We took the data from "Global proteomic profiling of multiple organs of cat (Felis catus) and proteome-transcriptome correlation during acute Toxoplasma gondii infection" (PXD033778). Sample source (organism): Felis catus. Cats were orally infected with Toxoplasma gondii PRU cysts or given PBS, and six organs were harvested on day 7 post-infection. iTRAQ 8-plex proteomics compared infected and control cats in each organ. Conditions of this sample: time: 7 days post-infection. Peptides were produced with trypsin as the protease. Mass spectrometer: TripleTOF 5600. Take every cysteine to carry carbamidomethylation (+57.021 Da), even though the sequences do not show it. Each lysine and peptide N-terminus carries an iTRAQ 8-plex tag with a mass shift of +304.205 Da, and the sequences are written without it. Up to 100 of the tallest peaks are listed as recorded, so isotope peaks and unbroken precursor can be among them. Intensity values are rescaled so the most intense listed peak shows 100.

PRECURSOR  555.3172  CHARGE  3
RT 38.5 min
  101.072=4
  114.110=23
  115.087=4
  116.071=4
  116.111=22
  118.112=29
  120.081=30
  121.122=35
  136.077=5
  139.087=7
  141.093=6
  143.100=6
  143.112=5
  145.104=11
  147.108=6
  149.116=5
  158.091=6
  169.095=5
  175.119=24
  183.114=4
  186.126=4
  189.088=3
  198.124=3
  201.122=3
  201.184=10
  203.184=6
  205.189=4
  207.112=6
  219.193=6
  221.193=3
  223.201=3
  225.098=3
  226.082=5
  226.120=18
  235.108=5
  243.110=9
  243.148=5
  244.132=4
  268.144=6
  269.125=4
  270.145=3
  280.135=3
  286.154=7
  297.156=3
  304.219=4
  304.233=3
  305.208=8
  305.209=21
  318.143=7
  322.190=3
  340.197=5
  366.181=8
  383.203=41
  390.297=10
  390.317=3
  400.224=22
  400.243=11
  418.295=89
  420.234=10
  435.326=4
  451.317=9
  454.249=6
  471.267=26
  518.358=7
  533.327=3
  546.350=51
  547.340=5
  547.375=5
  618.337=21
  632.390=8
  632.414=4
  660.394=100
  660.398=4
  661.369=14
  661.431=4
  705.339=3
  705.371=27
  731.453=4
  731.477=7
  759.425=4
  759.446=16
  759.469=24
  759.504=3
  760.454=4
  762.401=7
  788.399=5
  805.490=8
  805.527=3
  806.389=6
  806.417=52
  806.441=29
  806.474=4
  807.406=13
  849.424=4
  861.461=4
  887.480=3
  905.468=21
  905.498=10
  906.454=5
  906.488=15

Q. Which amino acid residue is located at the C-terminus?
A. Arginine [R].

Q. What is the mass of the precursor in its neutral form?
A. 1662.930 Da, which is the difference m/z − 1.00728 multiplied by 3.

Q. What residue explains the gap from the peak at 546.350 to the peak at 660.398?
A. The gap comes to 114.048. The residue that fits is asparagine (N), residue mass 114.043.

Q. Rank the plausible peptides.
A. IQNVVTSFAPQR [confident]

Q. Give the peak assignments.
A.
  101.072 imm Q
  114.110 tag reporter
  116.111 tag reporter
  118.112 tag reporter
  121.122 tag reporter
  158.091 y1-NH3
  175.119 y1
  183.114 int VT-H2O
  189.088 int TS
  198.124 int PQ-CO
  201.122 int VT
  207.112 int SF-CO
  226.120 int PQ
  235.108 int SF
  243.110 int QN
  286.154 y2-NH3
  297.156 int APQ
  383.203 y3-NH3
  390.297 a1
  418.295 b1
  454.249 y4-NH3
  471.267 y4
  518.358 a2
  546.350 b2
  618.337 y5
  632.414 a3
  660.398 b3
  705.371 y6
  731.477 a4
  759.469 b4
  788.399 y7-H2O
  806.417 y7
  887.480 y8-H2O

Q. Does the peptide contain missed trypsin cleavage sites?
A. Zero missed sites.

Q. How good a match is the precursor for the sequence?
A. A theoretical m/z of 555.3193 puts the error at -3.7 ppm.

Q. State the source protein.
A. Laminin subunit beta 2 (LAMB2, A0ABI8ASV9), residues 111 to 122.